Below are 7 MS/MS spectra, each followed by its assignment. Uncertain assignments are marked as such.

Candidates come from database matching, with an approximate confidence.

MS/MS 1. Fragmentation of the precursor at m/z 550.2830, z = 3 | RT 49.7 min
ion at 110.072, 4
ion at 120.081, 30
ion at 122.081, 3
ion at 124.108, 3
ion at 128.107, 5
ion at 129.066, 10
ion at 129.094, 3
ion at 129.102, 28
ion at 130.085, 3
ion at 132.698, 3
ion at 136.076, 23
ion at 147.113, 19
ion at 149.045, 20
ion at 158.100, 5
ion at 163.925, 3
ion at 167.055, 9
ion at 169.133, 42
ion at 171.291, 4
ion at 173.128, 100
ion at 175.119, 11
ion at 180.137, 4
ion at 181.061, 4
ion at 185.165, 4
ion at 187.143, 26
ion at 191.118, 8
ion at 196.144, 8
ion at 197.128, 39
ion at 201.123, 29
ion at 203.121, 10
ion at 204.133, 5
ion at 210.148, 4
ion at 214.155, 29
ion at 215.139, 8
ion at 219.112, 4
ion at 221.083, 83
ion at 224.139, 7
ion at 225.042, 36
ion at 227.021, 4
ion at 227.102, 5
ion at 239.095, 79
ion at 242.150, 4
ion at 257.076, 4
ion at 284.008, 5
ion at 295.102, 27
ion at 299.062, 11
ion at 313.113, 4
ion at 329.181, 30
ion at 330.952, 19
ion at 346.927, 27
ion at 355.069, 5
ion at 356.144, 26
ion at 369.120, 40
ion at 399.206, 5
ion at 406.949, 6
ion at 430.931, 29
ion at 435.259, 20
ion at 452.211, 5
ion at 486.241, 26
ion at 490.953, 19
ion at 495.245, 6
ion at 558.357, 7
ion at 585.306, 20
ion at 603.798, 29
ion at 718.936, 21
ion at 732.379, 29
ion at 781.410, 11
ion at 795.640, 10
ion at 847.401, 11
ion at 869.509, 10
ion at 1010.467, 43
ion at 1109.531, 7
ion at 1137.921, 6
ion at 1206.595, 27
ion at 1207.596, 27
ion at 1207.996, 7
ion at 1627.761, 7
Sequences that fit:
#1 TVQIPVYDFVSHSR picked at isotope +1	fairly high, 85%
#2 something else	very low, 15%
Calculated mass: 1646.8417 Da
Matched intensity: 34%
Bond coverage: 11 of 13
Stretches of unproven order: T1-V2, H12-S13
Fragment ions: 175.119 is y(1); 399.206 is y(3); 486.241 is y(4); 585.306 is y(5); 732.379 is y(6); 847.401 is y(7); 1010.467 is y(8); 1109.531 is y(9); 1206.595 is y(10); 603.798 is y(10)^2+; 201.123 is b(2); 329.181 is b(3); 173.128 is a(2); 110.072 is Imm-H; 120.081 is Imm-F; 136.076 is Imm-Y; 1207.596 is y(10) iso1

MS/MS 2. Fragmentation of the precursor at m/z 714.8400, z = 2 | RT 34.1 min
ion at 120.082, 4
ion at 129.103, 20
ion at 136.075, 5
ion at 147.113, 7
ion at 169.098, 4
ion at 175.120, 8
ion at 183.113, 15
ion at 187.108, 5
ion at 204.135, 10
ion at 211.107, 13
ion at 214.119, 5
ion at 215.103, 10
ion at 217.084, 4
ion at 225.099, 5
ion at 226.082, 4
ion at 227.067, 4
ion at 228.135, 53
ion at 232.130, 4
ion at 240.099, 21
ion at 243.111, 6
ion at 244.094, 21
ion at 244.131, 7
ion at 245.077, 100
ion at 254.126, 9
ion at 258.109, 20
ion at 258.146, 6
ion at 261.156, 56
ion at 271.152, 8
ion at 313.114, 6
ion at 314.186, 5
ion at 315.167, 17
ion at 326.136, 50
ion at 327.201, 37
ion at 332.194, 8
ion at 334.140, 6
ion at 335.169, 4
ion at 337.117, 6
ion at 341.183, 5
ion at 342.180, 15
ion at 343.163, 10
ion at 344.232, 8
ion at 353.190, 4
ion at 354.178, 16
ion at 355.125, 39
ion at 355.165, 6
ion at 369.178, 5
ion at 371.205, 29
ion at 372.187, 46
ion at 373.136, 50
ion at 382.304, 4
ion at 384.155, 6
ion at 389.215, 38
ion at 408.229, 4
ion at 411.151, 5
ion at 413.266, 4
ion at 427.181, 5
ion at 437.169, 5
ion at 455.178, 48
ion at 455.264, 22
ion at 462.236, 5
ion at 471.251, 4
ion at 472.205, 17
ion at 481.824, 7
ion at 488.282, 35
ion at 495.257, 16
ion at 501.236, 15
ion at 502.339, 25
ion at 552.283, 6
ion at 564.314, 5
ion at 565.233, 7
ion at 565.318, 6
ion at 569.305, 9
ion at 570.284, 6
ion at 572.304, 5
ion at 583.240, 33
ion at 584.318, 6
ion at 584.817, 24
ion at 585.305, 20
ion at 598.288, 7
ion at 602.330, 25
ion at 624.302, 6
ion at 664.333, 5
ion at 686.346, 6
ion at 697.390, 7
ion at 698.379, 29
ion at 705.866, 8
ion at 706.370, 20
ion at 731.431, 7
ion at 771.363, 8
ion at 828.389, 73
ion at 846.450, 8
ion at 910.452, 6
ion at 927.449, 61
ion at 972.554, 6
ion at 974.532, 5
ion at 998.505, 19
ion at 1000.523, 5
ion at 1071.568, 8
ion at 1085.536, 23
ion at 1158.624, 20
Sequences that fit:
#1 VDQSAVGFEYQGK picked at isotope +1	fairly high, 90%
Calculated mass: 1426.6729 Da
Matched intensity: 28%
Bond coverage: 11 of 12
Stretches of unproven order: V1-D2
Fragment ions: 147.113 is y(1); 204.135 is y(2); 332.194 is y(3); 495.257 is y(4); 624.302 is y(5); 771.363 is y(6); 828.389 is y(7); 927.449 is y(8); 998.505 is y(9); 1085.536 is y(10); 215.103 is b(2); 343.163 is b(3); 501.236 is b(5); 129.103 is y(1)-18; 314.186 is y(3)-18; 598.288 is y(11)-18^2+; 326.136 is b(3)-17; 187.108 is a(2); 315.167 is a(3); 228.135 is internal AVG; 258.146 is internal SAV; 334.140 is internal GFE; 120.082 is Imm-F; 136.075 is Imm-Y

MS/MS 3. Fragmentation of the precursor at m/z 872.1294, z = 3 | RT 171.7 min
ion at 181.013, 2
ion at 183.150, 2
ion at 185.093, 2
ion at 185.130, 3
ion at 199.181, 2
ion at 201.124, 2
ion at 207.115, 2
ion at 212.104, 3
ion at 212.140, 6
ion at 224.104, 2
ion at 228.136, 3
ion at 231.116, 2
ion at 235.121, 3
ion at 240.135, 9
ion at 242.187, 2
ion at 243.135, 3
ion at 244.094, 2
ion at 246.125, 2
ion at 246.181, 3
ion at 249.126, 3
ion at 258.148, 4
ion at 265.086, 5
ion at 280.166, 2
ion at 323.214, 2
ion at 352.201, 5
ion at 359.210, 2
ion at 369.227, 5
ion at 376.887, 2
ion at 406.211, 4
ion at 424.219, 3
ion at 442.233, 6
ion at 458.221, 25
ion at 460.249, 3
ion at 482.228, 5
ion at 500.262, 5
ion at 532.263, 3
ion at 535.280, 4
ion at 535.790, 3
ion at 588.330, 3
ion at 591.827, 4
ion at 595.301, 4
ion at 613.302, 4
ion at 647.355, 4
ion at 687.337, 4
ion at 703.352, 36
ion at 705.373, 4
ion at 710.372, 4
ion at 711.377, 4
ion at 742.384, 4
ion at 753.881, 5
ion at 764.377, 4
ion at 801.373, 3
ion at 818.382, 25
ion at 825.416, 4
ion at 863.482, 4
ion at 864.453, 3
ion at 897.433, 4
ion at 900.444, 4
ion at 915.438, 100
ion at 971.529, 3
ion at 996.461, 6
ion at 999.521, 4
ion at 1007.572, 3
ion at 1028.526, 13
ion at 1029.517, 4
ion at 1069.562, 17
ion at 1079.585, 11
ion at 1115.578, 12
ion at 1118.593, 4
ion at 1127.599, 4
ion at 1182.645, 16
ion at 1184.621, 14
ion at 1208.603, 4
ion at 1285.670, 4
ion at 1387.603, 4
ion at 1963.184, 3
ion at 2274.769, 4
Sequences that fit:
#1 ASTSLKPPTADLFTGVLPN(deam)GYNPPR	high, 98%
Calculated mass: 2613.3439 Da
Matched intensity: 63%
Bond coverage: 12 of 24
Stretches of unproven order: A1-L5, P7-D11, G20-N22, P23-R25
Fragment ions: 369.227 is y(3); 703.352 is y(6); 818.382 is y(7); 915.438 is y(8); 458.221 is y(8)^2+; 1028.526 is y(9); 1127.599 is y(10); 1184.621 is y(11); 1285.670 is y(12); 460.249 is b(5); 588.330 is b(6); 1069.562 is b(11); 535.280 is b(11)^2+; 1182.645 is b(12); 591.827 is b(12)^2+; 352.201 is y(3)-17; 801.373 is y(7)-17; 442.233 is b(5)-18; 201.124 is internal SL; 212.104 is internal NP; 231.116 is internal FT-18; 240.135 is internal TGV-18; 242.187 is internal LK; 249.126 is internal FT; 258.148 is internal TGV; 482.228 is internal PPTAD

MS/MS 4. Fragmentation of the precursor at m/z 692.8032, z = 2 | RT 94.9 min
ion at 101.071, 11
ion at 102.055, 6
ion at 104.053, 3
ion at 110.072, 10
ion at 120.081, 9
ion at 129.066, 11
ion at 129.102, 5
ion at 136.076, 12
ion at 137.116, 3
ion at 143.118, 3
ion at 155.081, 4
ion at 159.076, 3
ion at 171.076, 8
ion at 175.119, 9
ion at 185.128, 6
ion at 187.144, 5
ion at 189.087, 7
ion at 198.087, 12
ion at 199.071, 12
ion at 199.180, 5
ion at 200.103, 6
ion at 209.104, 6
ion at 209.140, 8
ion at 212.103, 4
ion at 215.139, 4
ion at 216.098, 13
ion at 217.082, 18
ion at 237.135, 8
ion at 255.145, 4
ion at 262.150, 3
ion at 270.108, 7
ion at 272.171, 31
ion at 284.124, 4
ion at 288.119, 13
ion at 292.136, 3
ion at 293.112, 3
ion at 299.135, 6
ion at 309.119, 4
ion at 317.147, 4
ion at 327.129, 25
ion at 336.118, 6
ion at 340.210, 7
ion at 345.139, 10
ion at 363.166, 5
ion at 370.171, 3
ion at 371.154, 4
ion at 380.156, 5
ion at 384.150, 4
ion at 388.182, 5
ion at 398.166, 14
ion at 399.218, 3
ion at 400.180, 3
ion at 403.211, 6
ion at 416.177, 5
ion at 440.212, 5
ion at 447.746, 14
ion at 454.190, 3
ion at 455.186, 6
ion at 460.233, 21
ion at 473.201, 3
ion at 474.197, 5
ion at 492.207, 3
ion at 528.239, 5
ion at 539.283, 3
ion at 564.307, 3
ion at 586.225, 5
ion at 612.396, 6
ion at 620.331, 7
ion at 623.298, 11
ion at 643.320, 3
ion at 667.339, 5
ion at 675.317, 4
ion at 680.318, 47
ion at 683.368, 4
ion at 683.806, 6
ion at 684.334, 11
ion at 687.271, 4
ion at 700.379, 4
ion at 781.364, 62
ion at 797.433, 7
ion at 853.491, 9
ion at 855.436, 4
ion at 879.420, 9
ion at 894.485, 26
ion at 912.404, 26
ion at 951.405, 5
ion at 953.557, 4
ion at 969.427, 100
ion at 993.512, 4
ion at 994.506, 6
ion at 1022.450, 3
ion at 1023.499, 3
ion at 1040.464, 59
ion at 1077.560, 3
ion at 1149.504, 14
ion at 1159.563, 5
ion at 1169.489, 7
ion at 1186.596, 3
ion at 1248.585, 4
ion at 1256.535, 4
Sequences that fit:
#1 GASQ(deam)AGMTGYGMPR	high, 99%
Calculated mass: 1383.5911 Da
Matched intensity: 61%
Bond coverage: 12 of 13
Stretches of unproven order: G1-A2
Fragment ions: 175.119 is y(1); 272.171 is y(2); 403.211 is y(3); 460.233 is y(4); 623.298 is y(5); 680.318 is y(6); 781.364 is y(7); 912.404 is y(8); 969.427 is y(9); 1040.464 is y(10); 1256.535 is y(12); 129.066 is b(2); 216.098 is b(3); 345.139 is b(4); 416.177 is b(5); 473.201 is b(6); 255.145 is y(2)-17; 1022.450 is y(10)-18; 198.087 is b(3)-18; 327.129 is b(4)-18; 398.166 is b(5)-18; 455.186 is b(6)-18; 586.225 is b(7)-18; 687.271 is b(8)-18; 101.071 is a(2); 317.147 is a(4); 388.182 is a(5); 159.076 is internal AS; 189.087 is internal SQ(deam)-28; 199.071 is internal SQ(deam)-18; 217.082 is internal SQ(deam); 270.108 is internal ASQ(deam)-18; 288.119 is internal ASQ(deam); 104.053 is Imm-M; 136.076 is Imm-Y

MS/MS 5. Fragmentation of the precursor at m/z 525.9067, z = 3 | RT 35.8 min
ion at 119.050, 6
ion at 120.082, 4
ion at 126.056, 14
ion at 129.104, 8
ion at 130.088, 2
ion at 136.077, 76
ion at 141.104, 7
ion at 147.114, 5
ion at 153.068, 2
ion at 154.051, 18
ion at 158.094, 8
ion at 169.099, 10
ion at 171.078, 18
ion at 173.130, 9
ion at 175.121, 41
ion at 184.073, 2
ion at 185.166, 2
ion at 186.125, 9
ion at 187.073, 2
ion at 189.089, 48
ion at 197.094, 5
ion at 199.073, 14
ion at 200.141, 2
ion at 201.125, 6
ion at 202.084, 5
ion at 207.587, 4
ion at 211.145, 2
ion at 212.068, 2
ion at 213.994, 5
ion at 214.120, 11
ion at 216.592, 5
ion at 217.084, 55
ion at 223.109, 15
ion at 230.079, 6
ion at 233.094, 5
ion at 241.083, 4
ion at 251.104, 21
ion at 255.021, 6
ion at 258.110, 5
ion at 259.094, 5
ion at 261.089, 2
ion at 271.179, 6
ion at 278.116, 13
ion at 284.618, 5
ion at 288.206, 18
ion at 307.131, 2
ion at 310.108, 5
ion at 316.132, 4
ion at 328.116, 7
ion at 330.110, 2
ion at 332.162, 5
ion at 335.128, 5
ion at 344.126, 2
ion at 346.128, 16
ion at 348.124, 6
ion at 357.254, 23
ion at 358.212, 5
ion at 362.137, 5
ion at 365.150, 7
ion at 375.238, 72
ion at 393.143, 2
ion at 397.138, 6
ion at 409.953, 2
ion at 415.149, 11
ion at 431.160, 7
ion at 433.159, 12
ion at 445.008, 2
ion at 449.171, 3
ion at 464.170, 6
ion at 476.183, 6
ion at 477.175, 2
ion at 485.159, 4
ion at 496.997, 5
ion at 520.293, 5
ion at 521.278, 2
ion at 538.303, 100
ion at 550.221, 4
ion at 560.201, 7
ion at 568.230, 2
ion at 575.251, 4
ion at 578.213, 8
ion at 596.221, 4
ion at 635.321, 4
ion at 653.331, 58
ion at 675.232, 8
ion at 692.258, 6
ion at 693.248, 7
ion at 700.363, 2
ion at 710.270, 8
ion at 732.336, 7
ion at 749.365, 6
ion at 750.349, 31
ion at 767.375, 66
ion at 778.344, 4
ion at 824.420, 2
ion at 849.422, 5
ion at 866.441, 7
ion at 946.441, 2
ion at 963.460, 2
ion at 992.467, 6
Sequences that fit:
#1 SEESYNVNDYSLR	high, 99%
Calculated mass: 1574.6849 Da
Matched intensity: 74%
Bond coverage: 11 of 12
Stretches of unproven order: S1-E2
Fragment ions: 175.121 is y(1); 288.206 is y(2); 375.238 is y(3); 538.303 is y(4); 653.331 is y(5); 767.375 is y(6); 866.441 is y(7); 217.084 is b(2); 346.128 is b(3); 433.159 is b(4); 596.221 is b(5); 710.270 is b(6); 158.094 is y(1)-17; 271.179 is y(2)-17; 358.212 is y(3)-17; 520.293 is y(4)-18; 521.278 is y(4)-17; 635.321 is y(5)-18; 749.365 is y(6)-18; 750.349 is y(6)-17; 849.422 is y(7)-17; 963.460 is y(8)-17; 199.073 is b(2)-18; 328.116 is b(3)-18; 415.149 is b(4)-18; 578.213 is b(5)-18; 692.258 is b(6)-18; 693.248 is b(6)-17; 189.089 is a(2); 568.230 is a(5); 173.130 is internal SL-28; 186.125 is internal NV-28; 201.125 is internal SL; 202.084 is internal ND-28; 214.120 is internal NV; 223.109 is internal SY-28; 230.079 is internal ND; 233.094 is internal SY-18; 241.083 is internal EE-18; 251.104 is internal SY; 259.094 is internal EE; 278.116 is internal YN; 365.150 is internal SYN; 393.143 is internal NDY; 136.077 is Imm-Y

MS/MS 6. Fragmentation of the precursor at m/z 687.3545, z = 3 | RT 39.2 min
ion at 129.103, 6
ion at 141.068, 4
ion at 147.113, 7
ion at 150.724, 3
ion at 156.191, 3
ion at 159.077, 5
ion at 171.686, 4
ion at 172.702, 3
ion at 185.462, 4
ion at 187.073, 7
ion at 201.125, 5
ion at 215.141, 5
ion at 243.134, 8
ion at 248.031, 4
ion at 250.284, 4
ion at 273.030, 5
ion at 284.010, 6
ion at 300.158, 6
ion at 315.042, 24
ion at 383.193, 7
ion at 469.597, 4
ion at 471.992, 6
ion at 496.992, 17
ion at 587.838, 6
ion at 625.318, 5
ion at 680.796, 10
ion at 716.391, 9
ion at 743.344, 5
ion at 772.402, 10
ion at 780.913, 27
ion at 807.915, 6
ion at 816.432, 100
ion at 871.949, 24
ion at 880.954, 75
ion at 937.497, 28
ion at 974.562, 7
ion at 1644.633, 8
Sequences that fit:
#1 ADLEAQ(deam)QESLKEEQLSLK	medium, 80%
#2 ADLEAQQ(deam)ESLKEEQLSLK	very low, 5%
The site of the modification is ambiguous.
Fragment ions under the best match: 147.113 is y(1); 974.562 is y(8); 587.838 is y(10)^2+; 716.391 is y(12)^2+; 780.913 is y(13)^2+; 816.432 is y(14)^2+; 880.954 is y(15)^2+; 937.497 is y(16)^2+; 187.073 is b(2); 300.158 is b(3); 129.103 is y(1)-18; 772.402 is y(13)-17^2+; 807.915 is y(14)-17^2+; 871.949 is y(15)-18^2+; 159.077 is a(2); 201.125 is internal SL; 215.141 is internal LE-28; 243.134 is internal LE

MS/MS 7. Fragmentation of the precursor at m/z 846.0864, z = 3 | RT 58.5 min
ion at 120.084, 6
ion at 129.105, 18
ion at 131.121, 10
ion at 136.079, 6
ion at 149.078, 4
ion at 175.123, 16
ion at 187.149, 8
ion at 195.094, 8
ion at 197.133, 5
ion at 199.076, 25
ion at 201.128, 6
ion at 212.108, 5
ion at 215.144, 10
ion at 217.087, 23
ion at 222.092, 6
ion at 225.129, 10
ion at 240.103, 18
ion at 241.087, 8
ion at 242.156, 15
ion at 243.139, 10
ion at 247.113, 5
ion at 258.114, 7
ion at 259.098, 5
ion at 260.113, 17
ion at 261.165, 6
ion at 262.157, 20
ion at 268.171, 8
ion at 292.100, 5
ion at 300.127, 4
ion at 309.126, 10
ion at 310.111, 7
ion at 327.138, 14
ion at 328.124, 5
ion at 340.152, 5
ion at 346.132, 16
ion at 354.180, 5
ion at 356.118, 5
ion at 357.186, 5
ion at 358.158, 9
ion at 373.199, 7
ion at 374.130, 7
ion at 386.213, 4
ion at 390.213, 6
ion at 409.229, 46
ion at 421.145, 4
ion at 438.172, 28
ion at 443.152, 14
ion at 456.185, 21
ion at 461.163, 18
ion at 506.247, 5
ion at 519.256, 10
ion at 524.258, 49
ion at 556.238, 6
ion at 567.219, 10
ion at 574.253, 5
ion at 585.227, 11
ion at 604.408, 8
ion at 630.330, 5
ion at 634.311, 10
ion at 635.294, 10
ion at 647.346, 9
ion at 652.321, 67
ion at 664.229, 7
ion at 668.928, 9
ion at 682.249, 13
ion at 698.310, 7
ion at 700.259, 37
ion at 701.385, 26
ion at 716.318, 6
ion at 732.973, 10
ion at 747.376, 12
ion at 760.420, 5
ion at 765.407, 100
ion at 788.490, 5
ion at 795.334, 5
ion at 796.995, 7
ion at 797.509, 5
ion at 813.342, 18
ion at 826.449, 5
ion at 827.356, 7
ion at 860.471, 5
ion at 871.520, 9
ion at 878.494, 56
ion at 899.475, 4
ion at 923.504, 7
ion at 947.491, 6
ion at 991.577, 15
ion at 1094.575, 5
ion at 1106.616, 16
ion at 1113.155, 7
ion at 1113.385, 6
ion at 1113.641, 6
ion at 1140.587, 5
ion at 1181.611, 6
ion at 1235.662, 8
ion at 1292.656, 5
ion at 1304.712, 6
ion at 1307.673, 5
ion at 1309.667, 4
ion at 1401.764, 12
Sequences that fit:
#1 (ac)-MAPKGSSKQQSEEDLLLQDFSR	low, 60%
#2 something else	low, 40%
Fragment ions: 747.376 is y(6)-18; 860.471 is y(7)-18; 120.084 is Imm-F

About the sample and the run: Derived from Homo sapiens. The proteins were cleaved with trypsin. Spectra were acquired by HCD fragmentation.